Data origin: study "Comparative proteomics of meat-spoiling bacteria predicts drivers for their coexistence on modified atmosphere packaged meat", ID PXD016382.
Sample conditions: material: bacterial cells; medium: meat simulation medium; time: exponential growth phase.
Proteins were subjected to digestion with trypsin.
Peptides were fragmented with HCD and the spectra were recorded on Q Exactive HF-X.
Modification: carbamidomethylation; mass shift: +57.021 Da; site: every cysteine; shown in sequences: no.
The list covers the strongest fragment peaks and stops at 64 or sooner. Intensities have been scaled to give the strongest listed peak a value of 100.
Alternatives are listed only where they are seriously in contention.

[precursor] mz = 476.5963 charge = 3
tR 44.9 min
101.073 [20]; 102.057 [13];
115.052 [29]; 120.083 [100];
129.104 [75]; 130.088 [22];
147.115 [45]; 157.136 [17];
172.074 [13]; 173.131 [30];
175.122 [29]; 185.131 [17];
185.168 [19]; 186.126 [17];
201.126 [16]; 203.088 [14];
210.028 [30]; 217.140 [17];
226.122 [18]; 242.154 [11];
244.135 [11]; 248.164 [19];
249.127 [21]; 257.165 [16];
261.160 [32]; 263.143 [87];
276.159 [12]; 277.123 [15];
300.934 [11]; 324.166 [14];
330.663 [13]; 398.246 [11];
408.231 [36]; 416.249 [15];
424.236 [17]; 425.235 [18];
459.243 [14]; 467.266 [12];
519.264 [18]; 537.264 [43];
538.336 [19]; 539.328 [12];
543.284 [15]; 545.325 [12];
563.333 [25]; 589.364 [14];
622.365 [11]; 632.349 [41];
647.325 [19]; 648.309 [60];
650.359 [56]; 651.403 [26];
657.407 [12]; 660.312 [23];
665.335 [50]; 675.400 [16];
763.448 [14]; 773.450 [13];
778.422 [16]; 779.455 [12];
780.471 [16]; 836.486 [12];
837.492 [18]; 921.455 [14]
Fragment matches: 120.083 F immonium; 129.104 y1-H2O; 648.309 y5-NH3; 650.359 b6; 665.335 y5; 147.115 y1; 632.349 b6-H2O; 408.231 y3; 261.160 y2; 563.333 b5; 130.088 y1-NH3; 101.073 Q immonium; 647.325 y5-H2O; 519.264 y4-H2O; 778.422 y6; 324.166 y5-H2O²⁺; 763.448 b7; 102.057 E immonium; 622.365 a6; 244.135 y2-NH3; 398.246 b4-H2O
What it could be:
- KVTSFSLQEFNK (99%)
PTMs: none; Mass error: +15.0 ppm; Bonds covered: 6 of 11; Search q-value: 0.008; Neutral mass: 1426.767 Da